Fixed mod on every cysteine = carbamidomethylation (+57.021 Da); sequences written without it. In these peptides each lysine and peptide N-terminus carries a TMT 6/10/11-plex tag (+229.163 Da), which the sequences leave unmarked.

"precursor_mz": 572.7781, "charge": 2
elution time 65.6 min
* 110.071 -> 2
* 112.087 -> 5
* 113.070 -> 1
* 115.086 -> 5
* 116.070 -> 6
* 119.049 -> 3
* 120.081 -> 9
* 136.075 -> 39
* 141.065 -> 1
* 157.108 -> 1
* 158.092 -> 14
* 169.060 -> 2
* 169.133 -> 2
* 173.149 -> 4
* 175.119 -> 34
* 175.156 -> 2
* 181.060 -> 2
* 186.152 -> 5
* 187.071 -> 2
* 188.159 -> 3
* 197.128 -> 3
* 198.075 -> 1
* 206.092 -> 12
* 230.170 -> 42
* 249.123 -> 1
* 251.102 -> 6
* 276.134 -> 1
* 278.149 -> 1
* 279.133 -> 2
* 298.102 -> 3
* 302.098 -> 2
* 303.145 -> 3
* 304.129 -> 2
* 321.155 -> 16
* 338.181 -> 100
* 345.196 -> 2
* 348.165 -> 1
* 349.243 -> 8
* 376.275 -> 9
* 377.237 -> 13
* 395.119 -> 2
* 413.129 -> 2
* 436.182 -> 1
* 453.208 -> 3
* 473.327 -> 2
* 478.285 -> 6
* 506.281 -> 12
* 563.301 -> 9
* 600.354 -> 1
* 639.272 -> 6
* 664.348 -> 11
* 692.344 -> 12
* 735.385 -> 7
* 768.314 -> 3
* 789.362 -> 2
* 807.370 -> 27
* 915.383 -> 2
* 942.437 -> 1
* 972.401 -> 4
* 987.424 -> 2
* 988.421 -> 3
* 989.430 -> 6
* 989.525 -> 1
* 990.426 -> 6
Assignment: FEGEDYR
Conf.: very strong
Could also be: none
Mass error: +1.5 ppm
Backbone bonds with an ion: 6 of 6
Observed mass: 1143.542 Da
Stretches of unproven order: none
Matched peaks:
112.087  immonium R-NH3
120.081  immonium F
136.075  immonium Y
157.108  y1-H2O
158.092  y1-NH3
169.060  internal-EG-H2O
175.119  y1
187.071  internal-EG
230.170  whole tag
302.098  internal-GED
321.155  y2-NH3
338.181  y2
349.243  a1
377.237  b1
436.182  y3-NH3
453.208  y3
478.285  a2
506.281  b2
563.301  b3
639.272  y5
664.348  a4
692.344  b4
768.314  y6
789.362  b5-H2O
807.370  b5

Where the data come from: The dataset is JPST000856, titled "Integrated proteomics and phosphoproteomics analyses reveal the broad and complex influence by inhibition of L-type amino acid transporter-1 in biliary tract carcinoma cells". Sample organism: Homo sapiens. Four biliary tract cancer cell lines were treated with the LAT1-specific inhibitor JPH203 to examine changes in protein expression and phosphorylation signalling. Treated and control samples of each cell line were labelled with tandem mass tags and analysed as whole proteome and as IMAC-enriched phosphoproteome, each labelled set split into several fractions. Recorded for this sample: strain: KKU-055; material: biliary tract cancer cells; extract: whole proteome. Peptides were produced with trypsin as the protease. Data were collected on Q Exactive.